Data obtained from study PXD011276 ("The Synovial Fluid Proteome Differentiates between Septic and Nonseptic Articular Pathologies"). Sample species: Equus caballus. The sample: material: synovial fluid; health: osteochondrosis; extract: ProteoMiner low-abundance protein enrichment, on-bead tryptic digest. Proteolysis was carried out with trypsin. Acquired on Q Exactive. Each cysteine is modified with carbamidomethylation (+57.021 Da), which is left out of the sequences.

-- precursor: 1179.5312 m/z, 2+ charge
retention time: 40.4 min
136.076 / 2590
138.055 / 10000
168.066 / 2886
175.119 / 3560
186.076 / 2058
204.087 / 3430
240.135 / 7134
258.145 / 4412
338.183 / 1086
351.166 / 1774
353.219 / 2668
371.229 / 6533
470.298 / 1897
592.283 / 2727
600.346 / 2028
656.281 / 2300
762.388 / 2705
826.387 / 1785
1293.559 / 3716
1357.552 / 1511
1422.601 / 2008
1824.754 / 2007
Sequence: EKLVECLEGNCAEGLGM(ox)NYR
P(correct): 0.90
PTMs: oxidation on M17
Mass error: +1.2 ppm
Explained intensity: 69%
Cleavages seen: 8 of 19
Protein: Prothrombin (F2, F7BFJ1)
Protein positions: 99-118
Protein's organism: Equus caballus
Neutral mass: 2357.048 Da
Explained peaks: 175.12: y1, 338.18: y2, 656.28: y5, 826.39: y7, 1357.55: y12, 258.15: b2, 371.23: b3, 470.30: b4, 592.28: y5-CH4SO, 762.39: y7-CH4SO, 1293.56: y12-CH4SO, 1422.60: y13-CH4SO, 1824.75: y16-CH4SO, 240.14: b2-H2O, 353.22: b3-H2O, 136.08: imm. Y